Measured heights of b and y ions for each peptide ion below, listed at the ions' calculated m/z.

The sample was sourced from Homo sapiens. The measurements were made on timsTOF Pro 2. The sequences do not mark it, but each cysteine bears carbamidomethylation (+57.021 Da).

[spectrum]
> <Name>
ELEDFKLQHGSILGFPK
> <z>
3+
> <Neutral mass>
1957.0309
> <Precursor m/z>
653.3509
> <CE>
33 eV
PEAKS
244.166;12 y2
372.177;62 b3
391.234;70 y3
448.255;30 y4
478.272;20 y9++
561.340;12 y5
570.788;19 b9++
598.843;100 y11++
662.890;29 y12++
674.424;44 y6
736.425;10 y13++
761.456;19 y7
793.938;32 y14++
818.477;42 y8
858.459;70 y15++
875.451;9 b7
955.536;32 y9
1083.595;24 y10
1196.679;12 y11

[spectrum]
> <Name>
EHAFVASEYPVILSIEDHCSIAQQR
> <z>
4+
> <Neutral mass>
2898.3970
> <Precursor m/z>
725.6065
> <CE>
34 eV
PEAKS
338.146;26 b3
502.273;11 y4
566.259;100 b10++
584.283;11 b5
622.278;26 y10++
655.320;42 b6
702.389;42 y6
722.336;34 y12++
778.878;30 y13++
835.420;48 y14++
862.420;23 y7
871.394;44 b8
884.954;89 y15++
933.481;47 y16++
1015.012;11 y17++
1243.548;12 y10
1343.663;25 b12
1356.632;96 y11
1443.665;11 y12

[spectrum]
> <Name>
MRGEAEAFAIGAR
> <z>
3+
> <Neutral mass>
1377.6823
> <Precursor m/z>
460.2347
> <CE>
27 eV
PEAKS
273.129;32 b5++
288.149;32 b2
303.178;52 y3
337.650;42 b6++
373.169;27 b7++
416.262;81 y4
446.703;80 b8++
474.213;18 b4
487.299;100 y5
545.250;50 b5
634.367;48 y6
674.293;59 b6
705.404;30 y7
745.330;55 b7
892.398;77 b8
963.435;22 b9

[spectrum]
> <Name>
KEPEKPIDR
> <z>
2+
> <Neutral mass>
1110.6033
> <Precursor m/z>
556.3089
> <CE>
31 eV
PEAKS
258.145;40 b2
355.198;7 b3
500.283;79 y4
612.335;30 b5
628.378;27 y5
757.420;21 y6
854.473;100 y7
983.516;24 y8

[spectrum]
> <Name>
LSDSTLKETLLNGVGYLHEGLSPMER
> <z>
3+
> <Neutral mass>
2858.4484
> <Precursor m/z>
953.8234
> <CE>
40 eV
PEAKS
504.230;75 b5
528.251;75 y9++
532.255;100 y4
619.287;32 y5
686.870;15 b13++
736.404;40 b14++
745.409;19 b7
772.880;43 y14++
789.392;66 y7
886.443;32 y16++
993.509;15 y18++
1058.031;16 y19++
1122.078;18 y20++
1164.608;34 b22++
1178.620;68 y21++
1201.667;18 b11
1388.663;31 y12
1691.885;59 b16

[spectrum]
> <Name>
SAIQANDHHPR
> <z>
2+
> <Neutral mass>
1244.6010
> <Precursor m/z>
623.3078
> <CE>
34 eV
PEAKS
272.172;100 y2
471.256;34 b5
661.316;49 y5
775.359;15 y6
974.444;41 b9
974.455;59 y8

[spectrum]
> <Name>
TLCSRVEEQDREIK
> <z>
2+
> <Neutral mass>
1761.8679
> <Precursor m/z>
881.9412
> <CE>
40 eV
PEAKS
260.197;81 y2
545.341;19 y4
660.367;80 y5
917.469;39 y7
1046.511;100 y8
1103.515;20 b9
1145.580;46 y9
1218.542;42 b10
1503.686;51 b12
1616.770;36 b13

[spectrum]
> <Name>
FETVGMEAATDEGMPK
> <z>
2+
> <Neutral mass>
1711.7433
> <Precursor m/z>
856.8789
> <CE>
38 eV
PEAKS
244.166;51 y2
277.118;39 b2
375.206;41 y3
378.166;75 b3
432.228;47 y4
477.234;38 b4
534.256;8 b5
561.270;42 y5
665.296;46 b6
676.297;100 y6
777.345;36 y7
794.339;25 b7
848.382;35 y8
865.376;32 b8
919.419;21 y9
936.413;18 b9
1048.462;45 y10
1179.502;57 y11
1236.524;68 y12
1281.530;29 b12
1335.592;35 y13
1338.552;7 b13
1436.640;17 y14
1469.592;27 b14

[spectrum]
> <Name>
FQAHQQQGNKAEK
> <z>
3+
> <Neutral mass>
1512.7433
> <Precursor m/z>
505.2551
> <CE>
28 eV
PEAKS
276.134;13 b2
276.155;24 y2
347.171;12 b3
347.193;70 y3
475.287;54 y4
484.230;73 b4
584.286;100 b10++
584.297;61 y10++
612.289;32 b5
619.805;60 b11++
619.815;68 y11++
646.352;74 y6
683.845;60 y12++
740.347;28 b6
774.410;71 y7
1030.528;15 y9
1039.470;72 b9

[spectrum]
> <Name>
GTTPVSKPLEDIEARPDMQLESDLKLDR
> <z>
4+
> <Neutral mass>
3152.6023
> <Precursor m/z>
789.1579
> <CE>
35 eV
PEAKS
260.124;84 b3
403.230;61 y3
423.738;65 y7++
456.245;49 b5
531.325;61 y4
543.277;30 b6
544.801;30 y9++
644.409;88 y5
671.372;14 b7
684.356;32 b13++
759.436;55 y6
780.390;48 y13++
846.452;48 b16++
846.468;12 y7
958.481;100 y16++
969.485;14 b18++
975.511;12 y8
1015.023;16 y17++
1033.515;30 b19++
1088.595;70 y9
1125.579;12 b11
1242.126;73 y21++
1306.173;52 y22++
1312.150;70 b24++
1347.694;50 y11
1349.689;19 y23++

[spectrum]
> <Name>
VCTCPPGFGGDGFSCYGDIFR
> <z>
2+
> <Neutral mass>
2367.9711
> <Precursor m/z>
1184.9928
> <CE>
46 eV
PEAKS
521.185;91 b4
550.298;51 y4
1017.446;60 y8
1148.450;100 b11
1221.536;56 y10

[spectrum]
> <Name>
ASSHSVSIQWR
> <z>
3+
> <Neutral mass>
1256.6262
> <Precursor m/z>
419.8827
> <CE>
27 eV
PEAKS
361.198;15 y2
383.167;32 b4
470.199;65 b5
489.257;100 y3
569.268;16 b6
602.341;41 y4
656.300;63 b7
689.373;76 y5
788.441;94 y6
875.473;93 y7

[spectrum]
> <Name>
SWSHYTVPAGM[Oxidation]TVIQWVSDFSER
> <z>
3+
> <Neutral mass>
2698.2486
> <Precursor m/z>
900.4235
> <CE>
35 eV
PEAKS
391.194;17 y3
513.238;48 y8++
538.262;89 y4
543.754;48 b10++
577.267;73 y9++
617.271;18 b11++
633.809;73 y10++
653.289;100 y5
667.795;25 b12++
717.330;32 b13++
740.321;34 y6
762.321;54 b6
837.901;58 b15++
839.389;82 y7
861.389;66 b7
919.941;14 y16++
930.941;15 b16++
980.475;30 b17++
1025.469;14 y8
1029.479;82 b9
1153.527;79 y9
1266.611;62 y10
1466.727;32 y12

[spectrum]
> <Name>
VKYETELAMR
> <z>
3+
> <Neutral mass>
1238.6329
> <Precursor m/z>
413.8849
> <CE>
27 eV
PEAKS
306.159;100 y2
377.197;68 y3
432.229;49 b7++
490.281;45 y4
533.268;38 b9++
619.323;14 y5
621.324;13 b5
720.371;64 y6
750.367;13 b6
849.413;58 y7
1012.477;15 y8